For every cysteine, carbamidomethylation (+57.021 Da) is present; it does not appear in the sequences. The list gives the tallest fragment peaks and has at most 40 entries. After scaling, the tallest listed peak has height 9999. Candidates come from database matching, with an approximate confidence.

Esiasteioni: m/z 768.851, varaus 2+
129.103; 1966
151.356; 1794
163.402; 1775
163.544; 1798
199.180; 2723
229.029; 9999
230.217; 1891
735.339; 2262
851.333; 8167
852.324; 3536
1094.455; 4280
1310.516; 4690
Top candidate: LLSEGSVGGESEGCR - 0.60
Precursor neutral mass: 1535.687 Da
What each peak is: 851.333 y(8) | 1094.455 y(11) | 1310.516 y(13) | 199.180 a(2)

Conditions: The sample originates from Homo sapiens. Recorded for this sample: material: frontal cortex; clinical group: Alzheimer's disease. The digest was prepared with trypsin. The peptide ions were fragmented by HCD; the mass spectrometer was Orbitrap Eclipse.